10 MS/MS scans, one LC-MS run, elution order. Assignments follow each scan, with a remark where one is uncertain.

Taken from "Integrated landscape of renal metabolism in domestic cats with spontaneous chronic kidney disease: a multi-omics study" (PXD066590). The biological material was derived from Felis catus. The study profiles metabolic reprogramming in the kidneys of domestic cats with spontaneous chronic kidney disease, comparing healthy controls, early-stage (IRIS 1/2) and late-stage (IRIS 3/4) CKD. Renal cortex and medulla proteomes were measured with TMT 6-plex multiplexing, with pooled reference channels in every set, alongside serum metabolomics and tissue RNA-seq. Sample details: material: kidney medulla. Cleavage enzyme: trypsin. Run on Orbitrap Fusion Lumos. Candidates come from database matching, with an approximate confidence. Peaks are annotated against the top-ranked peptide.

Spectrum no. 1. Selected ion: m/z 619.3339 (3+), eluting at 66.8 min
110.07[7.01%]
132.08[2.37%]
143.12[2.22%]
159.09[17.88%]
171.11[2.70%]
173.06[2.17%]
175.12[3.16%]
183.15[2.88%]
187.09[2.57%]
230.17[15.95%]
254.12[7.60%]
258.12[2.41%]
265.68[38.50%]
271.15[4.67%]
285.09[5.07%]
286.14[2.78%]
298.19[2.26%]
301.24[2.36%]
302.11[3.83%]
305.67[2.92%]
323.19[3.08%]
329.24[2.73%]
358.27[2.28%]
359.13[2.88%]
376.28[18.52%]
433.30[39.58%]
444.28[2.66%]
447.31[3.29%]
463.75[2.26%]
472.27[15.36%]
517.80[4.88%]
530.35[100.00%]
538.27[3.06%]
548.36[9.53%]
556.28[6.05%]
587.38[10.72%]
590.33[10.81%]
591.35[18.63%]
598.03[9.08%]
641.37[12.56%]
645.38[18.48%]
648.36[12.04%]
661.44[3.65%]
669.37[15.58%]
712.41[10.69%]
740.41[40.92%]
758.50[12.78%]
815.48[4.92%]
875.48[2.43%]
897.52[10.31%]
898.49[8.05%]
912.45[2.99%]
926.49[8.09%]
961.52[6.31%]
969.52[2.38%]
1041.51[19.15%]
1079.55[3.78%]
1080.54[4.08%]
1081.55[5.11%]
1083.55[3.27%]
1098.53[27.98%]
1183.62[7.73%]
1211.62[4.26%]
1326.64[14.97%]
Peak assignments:
y1 376.28
y2 433.30
y3 530.35
y3^2+ 265.68
y4 645.38
y4^2+ 323.19
y6 815.48
b2 271.15
b5 556.28
b6 669.37
b7 740.41
b8 926.49
b8^2+ 463.75
b9 1041.51
b10 1098.53
b11 1211.62
b12 1326.64
y1-H2O 358.27
b2-NH3 254.12
b5-H2O 538.27
a6 641.37
a7 712.41
a8 898.49
a11 1183.62
internal GL-CO 143.12
internal GL 171.11
internal DG 173.06
internal AW 258.12
internal PTS 286.14
internal WD 302.11
internal WDG 359.13
immonium W 159.09
intact tag 230.17
Plausible peptides:
#1 NRPTSIAWDGLDPGK[TMT6plex], probability 99%

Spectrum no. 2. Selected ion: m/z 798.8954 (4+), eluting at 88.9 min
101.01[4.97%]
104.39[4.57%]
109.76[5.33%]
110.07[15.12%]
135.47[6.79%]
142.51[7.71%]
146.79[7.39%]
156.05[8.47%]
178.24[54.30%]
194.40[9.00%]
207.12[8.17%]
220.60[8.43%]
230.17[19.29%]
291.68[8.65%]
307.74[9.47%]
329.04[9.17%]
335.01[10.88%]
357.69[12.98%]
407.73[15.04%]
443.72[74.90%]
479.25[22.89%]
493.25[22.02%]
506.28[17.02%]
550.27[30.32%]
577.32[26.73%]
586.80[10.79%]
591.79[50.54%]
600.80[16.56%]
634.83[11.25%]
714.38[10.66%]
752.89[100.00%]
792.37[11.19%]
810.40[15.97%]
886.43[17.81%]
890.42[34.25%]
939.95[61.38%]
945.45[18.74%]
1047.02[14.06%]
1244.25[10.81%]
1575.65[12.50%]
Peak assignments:
y9 945.45
y12^2+ 752.89
y13^2+ 810.40
y14^2+ 890.42
y15^2+ 939.95
y17^2+ 1047.02
b2 506.28
b3 577.32
b4 714.38
b4^2+ 357.69
b6 886.43
b6^2+ 443.72
b7^2+ 493.25
b8^2+ 550.27
b9^2+ 600.80
b9-H2O^2+ 591.79
immonium H 110.07
intact tag 230.17
Plausible peptides:
#1 [TMT6plex]-FEAHGDVNTIVC[Carbamidomethyl]N[Deamidated]SK[TMT6plex]DAGAWGAEQR with an M+1 precursor, probability 90%

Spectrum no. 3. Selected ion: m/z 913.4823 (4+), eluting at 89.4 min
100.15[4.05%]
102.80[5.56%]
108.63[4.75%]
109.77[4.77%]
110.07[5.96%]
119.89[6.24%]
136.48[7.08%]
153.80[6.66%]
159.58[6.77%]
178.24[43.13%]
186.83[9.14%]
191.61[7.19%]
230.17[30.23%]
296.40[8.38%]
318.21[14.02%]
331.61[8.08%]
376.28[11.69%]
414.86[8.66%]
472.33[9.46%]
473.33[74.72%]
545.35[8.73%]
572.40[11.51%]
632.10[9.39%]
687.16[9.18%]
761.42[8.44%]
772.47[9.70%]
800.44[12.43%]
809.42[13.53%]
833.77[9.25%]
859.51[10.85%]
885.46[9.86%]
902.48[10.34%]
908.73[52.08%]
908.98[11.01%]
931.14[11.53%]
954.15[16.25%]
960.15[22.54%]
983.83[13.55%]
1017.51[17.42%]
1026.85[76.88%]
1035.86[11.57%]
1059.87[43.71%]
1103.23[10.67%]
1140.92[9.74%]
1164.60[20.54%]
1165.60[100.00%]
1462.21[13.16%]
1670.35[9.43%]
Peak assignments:
y1 376.28
y2 473.33
y3 572.40
y5 772.47
y6 859.51
y23^3+ 1035.86
y25^3+ 1103.23
b3 545.35
b5 761.42
b17^3+ 809.42
b20^3+ 931.14
b21^3+ 960.15
b22^3+ 983.83
b23^3+ 1026.85
b24^3+ 1059.87
parent-H2O^4+ 908.73
parent-NH3^4+ 908.98
intact tag 230.17
Plausible peptides:
#1 [TMT6plex]-LTTSEASYQSERVEEK[TMT6plex]ETTYSAEVPK[TMT6plex] with an M+1 precursor, probability 90%

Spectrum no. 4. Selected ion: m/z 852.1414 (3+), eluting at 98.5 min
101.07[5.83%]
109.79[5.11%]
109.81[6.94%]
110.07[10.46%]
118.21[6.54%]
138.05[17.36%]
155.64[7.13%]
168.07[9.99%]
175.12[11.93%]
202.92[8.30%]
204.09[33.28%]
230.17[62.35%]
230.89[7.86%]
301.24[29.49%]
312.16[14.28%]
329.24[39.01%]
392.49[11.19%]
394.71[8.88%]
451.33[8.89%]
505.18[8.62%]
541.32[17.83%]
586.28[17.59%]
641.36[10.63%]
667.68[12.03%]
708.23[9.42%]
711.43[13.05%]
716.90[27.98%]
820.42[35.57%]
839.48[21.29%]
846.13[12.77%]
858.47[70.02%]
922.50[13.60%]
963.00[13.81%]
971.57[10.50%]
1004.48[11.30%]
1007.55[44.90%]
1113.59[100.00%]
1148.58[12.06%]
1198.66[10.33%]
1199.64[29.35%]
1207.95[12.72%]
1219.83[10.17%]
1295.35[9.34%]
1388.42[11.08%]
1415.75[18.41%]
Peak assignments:
y1 175.12
y5 586.28
y14^2+ 716.90
y17^2+ 858.47
y18^2+ 922.50
y20^2+ 1007.55
b1 329.24
b3 541.32
b5 711.43
b6 839.48
y14-NH3 1415.75
a1 301.24
internal PN[Deamidated]V 312.16
immonium Q 101.07
intact tag 230.17
Plausible peptides:
#1 [TMT6plex]-VPN[Deamidated]VAQPSVPVAAGPVVRPC[Carbamidomethyl]PGR, probability 90%

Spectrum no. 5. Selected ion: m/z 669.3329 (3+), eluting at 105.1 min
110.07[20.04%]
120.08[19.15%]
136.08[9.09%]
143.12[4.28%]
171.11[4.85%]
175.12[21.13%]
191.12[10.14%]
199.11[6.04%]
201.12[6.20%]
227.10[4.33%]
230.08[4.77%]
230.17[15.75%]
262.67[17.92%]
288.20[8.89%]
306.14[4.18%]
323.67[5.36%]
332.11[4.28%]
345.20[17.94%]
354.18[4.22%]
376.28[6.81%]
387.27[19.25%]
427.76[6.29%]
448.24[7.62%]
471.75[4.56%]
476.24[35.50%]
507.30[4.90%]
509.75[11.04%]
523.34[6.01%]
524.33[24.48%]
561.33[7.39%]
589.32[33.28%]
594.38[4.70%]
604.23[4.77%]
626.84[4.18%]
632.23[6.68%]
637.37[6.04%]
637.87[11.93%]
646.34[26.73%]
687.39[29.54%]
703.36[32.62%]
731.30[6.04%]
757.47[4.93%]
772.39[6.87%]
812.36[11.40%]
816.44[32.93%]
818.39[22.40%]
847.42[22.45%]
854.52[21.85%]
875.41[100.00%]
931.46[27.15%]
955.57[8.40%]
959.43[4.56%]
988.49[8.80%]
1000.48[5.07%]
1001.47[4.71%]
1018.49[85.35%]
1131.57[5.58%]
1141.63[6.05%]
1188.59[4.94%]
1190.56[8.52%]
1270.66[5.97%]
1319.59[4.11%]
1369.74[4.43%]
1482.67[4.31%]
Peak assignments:
y1 175.12
y2 288.20
y3 387.27
y4 524.33
y4^2+ 262.67
y5 687.39
y6 816.44
y7 931.46
y8 1018.49
y8^2+ 509.75
y9 1131.57
y10 1188.59
b1 345.20
b2 476.24
b3 589.32
b4 646.34
b5 703.36
b6 818.39
b7 875.41
b8 988.49
b10 1190.56
b11 1319.59
b12 1482.67
y4-NH3 507.30
y8-H2O 1000.48
y8-NH3 1001.47
a2 448.24
a3 561.33
a7 847.42
internal LG-CO 143.12
internal LG 171.11
internal IS 201.12
internal GGN[Deamidated] 230.08
internal SDE 332.11
immonium H 110.07
immonium Y 136.08
intact tag 230.17
Plausible peptides:
#1 [TMT6plex]-DMLGGN[Deamidated]GISDEYHVIR, probability 99%

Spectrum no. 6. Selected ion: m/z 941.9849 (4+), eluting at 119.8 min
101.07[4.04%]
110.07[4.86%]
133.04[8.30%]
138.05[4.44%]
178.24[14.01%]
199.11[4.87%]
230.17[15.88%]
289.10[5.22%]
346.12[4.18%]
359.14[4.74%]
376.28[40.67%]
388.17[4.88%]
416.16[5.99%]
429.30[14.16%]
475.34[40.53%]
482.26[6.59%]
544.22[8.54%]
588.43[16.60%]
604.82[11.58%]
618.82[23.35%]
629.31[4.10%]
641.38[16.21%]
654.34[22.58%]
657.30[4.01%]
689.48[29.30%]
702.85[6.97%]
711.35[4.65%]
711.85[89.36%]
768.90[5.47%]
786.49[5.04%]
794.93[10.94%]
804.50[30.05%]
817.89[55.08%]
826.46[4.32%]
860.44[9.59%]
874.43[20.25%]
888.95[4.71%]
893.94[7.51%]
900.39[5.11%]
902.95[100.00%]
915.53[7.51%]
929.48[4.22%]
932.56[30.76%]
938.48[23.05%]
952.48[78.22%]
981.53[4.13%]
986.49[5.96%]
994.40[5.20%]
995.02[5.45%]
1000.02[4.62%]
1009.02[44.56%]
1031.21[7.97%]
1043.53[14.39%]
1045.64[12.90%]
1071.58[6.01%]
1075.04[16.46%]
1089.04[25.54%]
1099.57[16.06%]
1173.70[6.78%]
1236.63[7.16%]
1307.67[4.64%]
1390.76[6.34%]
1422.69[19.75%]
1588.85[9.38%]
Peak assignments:
y1 376.28
y2 475.34
y3 588.43
y4 689.48
y5 804.50
y6 932.56
y7 1045.64
y8 1173.70
y10 1390.76
y12 1588.85
y12^2+ 794.93
b2 429.30
b4 641.38
b7 826.46
b8 986.49
b9 1099.57
b10 1236.63
b10^2+ 618.82
b11 1307.67
b11^2+ 654.34
b12 1422.69
b12^2+ 711.85
b14^2+ 817.89
b15^2+ 874.43
b16^2+ 902.95
b17^2+ 952.48
b18^2+ 1009.02
b19^2+ 1089.04
y5-H2O 786.49
y6-NH3 915.53
b12-H2O^2+ 702.85
b16-H2O^2+ 893.94
b18-H2O^2+ 1000.02
a9 1071.58
internal PT 199.11
internal C[Carbamidomethyl]Q 289.10
internal GC[Carbamidomethyl]Q 346.12
internal C[Carbamidomethyl]PT 359.14
internal GGC[Carbamidomethyl]L 388.17
internal C[Carbamidomethyl]PTG 416.16
internal PDLGV 482.26
internal PTGC[Carbamidomethyl]Q 544.22
internal PTGC[Carbamidomethyl]QL 657.30
immonium Q 101.07
immonium H 110.07
immonium C(cam) 133.04
intact tag 230.17
Plausible peptides:
#1 K[TMT6plex]APDAGGC[Carbamidomethyl]LHADPDLGVLC[Carbamidomethyl]PTGC[Carbamidomethyl]QLQDTLVK[TMT6plex], probability 60%
#2 [TMT6plex]-KAPDAGGC[Carbamidomethyl]LHADPDLGVLC[Carbamidomethyl]PTGC[Carbamidomethyl]QLQDTLVK[TMT6plex], probability 40%

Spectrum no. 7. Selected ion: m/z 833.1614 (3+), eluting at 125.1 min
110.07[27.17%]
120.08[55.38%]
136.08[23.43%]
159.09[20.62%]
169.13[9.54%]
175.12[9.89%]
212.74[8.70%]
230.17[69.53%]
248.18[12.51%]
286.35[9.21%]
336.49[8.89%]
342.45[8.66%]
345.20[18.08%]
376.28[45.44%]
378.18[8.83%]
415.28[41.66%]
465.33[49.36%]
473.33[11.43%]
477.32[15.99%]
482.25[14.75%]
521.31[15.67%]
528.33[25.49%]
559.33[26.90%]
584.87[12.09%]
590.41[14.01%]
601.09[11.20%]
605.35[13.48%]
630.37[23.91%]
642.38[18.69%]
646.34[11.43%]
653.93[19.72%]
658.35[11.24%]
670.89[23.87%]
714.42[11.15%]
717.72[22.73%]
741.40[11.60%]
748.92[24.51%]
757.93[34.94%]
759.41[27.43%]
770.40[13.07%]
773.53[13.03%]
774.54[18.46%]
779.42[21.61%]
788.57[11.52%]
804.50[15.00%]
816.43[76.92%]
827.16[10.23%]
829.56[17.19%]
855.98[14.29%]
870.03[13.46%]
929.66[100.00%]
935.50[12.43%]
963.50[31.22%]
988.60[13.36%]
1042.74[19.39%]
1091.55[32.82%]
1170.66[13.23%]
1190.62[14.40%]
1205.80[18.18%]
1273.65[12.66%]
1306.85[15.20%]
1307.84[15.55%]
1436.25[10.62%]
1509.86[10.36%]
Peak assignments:
y1 376.28
y4 929.66
y4^2+ 465.33
y5 1042.74
y6 1205.80
y7 1306.85
y7^2+ 653.93
b3 559.33
b4 630.37
b5 759.41
b6 816.43
b7 963.50
b8 1091.55
b9 1190.62
b5-H2O 741.40
a7 935.50
parent-NH3^3+ 827.16
immonium F 120.08
immonium Y 136.08
intact tag 230.17
Plausible peptides:
#1 [TMT6plex]-SLEAEGFQVTYLPVK[TMT6plex]K[TMT6plex] with an M+1 precursor, probability 99%

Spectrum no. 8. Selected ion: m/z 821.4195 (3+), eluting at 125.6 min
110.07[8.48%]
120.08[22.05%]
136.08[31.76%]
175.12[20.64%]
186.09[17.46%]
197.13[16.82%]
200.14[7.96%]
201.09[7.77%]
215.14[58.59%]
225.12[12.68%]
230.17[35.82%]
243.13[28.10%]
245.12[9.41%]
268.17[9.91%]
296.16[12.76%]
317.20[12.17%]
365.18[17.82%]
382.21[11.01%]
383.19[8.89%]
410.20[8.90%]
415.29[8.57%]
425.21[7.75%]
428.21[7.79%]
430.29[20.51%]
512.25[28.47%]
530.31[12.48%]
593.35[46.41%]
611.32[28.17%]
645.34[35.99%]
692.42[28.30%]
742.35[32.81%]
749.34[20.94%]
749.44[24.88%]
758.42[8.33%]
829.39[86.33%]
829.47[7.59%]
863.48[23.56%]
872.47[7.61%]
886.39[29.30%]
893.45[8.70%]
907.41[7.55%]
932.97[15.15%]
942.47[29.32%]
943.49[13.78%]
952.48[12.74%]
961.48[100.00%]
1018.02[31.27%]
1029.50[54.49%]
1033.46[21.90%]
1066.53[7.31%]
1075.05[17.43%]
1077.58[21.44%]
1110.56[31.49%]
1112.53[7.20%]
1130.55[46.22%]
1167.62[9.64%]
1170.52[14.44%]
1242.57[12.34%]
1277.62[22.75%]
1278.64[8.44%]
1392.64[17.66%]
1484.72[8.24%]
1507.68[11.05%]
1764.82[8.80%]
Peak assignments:
y1 175.12
y3 425.21
y4 512.25
y5 611.32
y6 742.35
y7 829.39
y8 942.47
y9 1029.50
y10 1130.55
y11 1277.62
y12 1392.64
y13 1507.68
y14^2+ 932.97
y15^2+ 961.48
y16^2+ 1018.02
y17^2+ 1075.05
y18^2+ 1110.56
b2 243.13
b4 428.21
y2-NH3 245.12
y10-H2O 1112.53
y15-H2O^2+ 952.48
y17-NH3^2+ 1066.53
b2-H2O 225.12
b3-H2O 296.16
b4-H2O 410.20
b9-H2O 1167.62
a2 215.14
internal AN 186.09
internal GK[TMT6plex] 415.29
internal GK[TMT6plex]D 530.31
internal GK[TMT6plex]DD 645.34
immonium F 120.08
immonium Y 136.08
intact tag 230.17
Plausible peptides:
#1 ELANLGK[TMT6plex]DDFTSLSMVSYSR, probability 99%

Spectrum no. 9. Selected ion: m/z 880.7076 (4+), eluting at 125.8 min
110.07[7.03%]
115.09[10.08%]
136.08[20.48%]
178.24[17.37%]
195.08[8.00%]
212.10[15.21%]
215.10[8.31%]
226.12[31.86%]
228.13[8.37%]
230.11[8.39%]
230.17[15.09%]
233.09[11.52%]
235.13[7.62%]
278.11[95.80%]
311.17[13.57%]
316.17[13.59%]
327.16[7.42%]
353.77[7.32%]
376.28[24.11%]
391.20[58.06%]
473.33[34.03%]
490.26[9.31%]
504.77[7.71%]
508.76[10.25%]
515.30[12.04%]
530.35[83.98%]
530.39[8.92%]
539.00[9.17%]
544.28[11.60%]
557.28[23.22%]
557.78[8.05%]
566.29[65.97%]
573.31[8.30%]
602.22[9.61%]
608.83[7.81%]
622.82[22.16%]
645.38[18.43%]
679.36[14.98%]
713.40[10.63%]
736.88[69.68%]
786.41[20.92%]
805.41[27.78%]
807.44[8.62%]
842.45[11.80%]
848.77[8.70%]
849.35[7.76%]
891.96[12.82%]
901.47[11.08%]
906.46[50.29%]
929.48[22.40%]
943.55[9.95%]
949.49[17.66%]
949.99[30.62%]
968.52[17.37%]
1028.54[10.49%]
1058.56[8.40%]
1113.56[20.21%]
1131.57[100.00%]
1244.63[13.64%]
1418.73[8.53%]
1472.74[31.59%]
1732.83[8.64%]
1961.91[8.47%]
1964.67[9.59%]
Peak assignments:
y1 376.28
y2 473.33
y3 530.35
y4 645.38
y5 805.41
y6 906.46
y8 1131.57
y8^2+ 566.29
y15^2+ 929.48
b2 278.11
b3 391.20
b4 490.26
b10 1418.73
y7-H2O^2+ 508.76
y8-H2O 1113.56
y8-H2O^2+ 557.28
y8-NH3^2+ 557.78
internal QT-H2O 212.10
internal DV 215.10
internal PQ 226.12
internal NI 228.13
internal QT 230.11
internal PFA 316.17
internal PQT 327.16
internal PFALD 544.28
internal PEK[TMT6plex]EE 842.45
immonium Y 136.08
intact tag 230.17
Plausible peptides:
#1 YNIVPEK[TMT6plex]EESPFALDVQTVPQTC[Carbamidomethyl]DGPK[TMT6plex], probability 90%

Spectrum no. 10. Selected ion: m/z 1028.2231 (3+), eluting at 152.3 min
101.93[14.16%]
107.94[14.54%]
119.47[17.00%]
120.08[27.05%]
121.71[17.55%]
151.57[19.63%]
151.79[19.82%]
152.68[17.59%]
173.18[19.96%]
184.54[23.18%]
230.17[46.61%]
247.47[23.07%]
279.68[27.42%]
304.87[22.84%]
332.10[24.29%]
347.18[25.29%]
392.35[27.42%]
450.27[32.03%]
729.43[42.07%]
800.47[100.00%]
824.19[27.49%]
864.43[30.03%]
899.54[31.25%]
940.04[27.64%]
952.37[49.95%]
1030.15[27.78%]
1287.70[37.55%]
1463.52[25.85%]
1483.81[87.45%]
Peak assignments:
y8 864.43
y12 1287.70
y14 1483.81
b5 729.43
b6 800.47
b7 899.54
intact tag 230.17
Plausible peptides:
#1 [TMT6plex]-LSDALAVEDEQVVPVPLNVVETSSSVR with an M+1 precursor, probability 60%